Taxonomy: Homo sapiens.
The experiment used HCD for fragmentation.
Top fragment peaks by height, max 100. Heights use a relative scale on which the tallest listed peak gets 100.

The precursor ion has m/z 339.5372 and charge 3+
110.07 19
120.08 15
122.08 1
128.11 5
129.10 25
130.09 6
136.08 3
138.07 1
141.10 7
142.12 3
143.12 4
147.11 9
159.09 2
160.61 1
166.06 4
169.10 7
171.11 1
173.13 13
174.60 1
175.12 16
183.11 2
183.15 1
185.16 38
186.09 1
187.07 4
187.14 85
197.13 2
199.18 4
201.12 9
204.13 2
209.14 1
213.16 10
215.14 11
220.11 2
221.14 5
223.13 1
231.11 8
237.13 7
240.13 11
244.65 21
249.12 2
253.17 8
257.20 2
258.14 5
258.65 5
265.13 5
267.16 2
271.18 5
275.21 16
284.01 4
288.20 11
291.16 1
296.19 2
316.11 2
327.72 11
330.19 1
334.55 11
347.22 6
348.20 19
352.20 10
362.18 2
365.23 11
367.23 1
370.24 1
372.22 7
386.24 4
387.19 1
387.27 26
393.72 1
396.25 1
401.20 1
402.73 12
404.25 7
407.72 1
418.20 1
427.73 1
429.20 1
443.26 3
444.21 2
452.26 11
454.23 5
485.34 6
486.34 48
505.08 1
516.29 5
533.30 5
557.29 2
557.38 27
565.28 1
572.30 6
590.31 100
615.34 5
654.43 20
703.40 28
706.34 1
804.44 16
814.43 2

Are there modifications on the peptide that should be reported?
No modification to report.

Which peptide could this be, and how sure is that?
IVTIGEEKK
Estimated confidence: secure
Next best: none close

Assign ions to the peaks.
590.31 is y5 | 185.16 is a2 | 703.40 is y6 | 129.10 is y1-H2O | 275.21 is y2 | 804.44 is y7 | 402.73 is y7 2+ | 452.26 is y8 2+ | 213.16 is b2 | 352.20 is y6 2+ | 147.11 is y1 | 404.25 is y3 | 130.09 is y1-NH3 | 572.30 is y5-H2O | 533.30 is y4 | 258.14 is y4-H2O 2+ | 386.24 is y3-H2O | 443.26 is y8-H2O 2+ | 296.19 is b3-H2O | 444.21 is GEEK internal | 257.20 is y2-H2O | 316.11 is GEE internal | 401.20 is TIGE internal | 393.72 is y7-H2O 2+ | 429.20 is IGEE internal